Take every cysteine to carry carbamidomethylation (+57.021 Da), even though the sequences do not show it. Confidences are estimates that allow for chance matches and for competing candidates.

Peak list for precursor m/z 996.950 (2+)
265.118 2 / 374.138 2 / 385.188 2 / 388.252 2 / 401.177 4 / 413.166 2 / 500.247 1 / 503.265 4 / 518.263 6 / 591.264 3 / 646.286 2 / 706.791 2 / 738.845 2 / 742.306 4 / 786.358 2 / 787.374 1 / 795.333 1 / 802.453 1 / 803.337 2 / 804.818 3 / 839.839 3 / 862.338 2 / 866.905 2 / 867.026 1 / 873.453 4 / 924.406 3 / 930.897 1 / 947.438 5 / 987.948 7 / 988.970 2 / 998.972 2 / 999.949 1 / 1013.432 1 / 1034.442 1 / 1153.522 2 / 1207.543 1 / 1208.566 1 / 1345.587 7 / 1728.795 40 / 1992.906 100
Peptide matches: {"TYPGVMHSSCPQEMAAVK": "strong, 90%"}
Formula: C84H133N23O27S3
Theoretical neutral mass: 1991.8903 Da
Bonds covered: 6 of 17
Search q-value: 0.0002
Source protein: Acyl-protein thioesterase 2 (LYPLA2, O95372)
Peak annotations:
m/z 1992.906: parent
m/z 1728.795: y16
m/z 1345.587: b12
m/z 987.948: parent-H2O^2+
m/z 518.263: b5
m/z 401.177: b4-H2O
m/z 873.453: y8
m/z 388.252: y4
m/z 265.118: b2
m/z 803.337: b14^2+
m/z 786.358: b7
m/z 1207.543: y11
m/z 500.247: b5-H2O

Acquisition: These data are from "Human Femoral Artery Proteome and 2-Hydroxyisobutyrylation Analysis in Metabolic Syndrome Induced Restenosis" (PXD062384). Biological source: Homo sapiens. The digestion used trypsin. Run on timsTOF Pro. Charge deconvolution was applied to those fragments whose charge was readable.